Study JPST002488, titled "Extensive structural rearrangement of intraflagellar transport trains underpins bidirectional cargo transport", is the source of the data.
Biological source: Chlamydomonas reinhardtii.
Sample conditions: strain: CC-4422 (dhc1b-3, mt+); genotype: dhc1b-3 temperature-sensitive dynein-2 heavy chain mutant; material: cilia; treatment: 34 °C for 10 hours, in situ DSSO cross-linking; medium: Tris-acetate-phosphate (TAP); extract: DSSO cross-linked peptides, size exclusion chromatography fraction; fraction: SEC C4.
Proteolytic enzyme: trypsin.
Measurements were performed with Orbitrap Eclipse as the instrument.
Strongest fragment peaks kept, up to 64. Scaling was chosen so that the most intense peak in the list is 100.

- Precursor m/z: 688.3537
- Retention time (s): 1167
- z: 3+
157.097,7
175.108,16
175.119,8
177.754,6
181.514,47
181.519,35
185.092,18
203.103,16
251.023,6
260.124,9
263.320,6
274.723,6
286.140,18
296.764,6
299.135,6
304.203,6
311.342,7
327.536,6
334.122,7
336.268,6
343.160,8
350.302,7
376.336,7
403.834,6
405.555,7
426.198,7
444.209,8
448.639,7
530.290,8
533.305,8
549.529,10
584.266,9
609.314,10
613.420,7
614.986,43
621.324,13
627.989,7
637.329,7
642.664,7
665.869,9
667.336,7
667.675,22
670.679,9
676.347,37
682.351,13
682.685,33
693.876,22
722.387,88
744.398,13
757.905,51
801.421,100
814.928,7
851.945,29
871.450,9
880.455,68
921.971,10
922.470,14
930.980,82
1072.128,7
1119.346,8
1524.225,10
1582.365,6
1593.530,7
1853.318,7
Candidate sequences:
#1 TTTGTSAGGSLAASRPNSALSR, probability 90%
Elemental formula: C82H143N29O33
Theoretical neutral mass: 2062.0403 Da
Precursor error: -0.5 ppm
Share of listed intensity explained: 59%
Cleavages seen: 10 of 21
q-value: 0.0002
Species: Chlamydomonas reinhardtii
Stretches of unproven order: G9-R15, P16-N17, S18-S21
Interpreted peaks:
801.421,y_17²⁺
722.387,y_15²⁺
930.980,y_20²⁺
880.455,y_19²⁺
757.905,y_16²⁺
682.685,precursor-NH3³⁺
851.945,y_18²⁺
693.876,y_14²⁺
286.140,b_3-H2O
185.092,b_2-H2O
203.103,b_2
175.108,a_2
922.470,y_20-NH3²⁺
682.351,precursor-H2O³⁺
744.398,y_7
921.971,y_20-H2O²⁺
871.450,y_19-H2O²⁺
260.124,internal TTG
175.119,y_1
533.305,y_5
343.160,b_4-H2O
444.209,b_5-H2O
299.135,internal PNS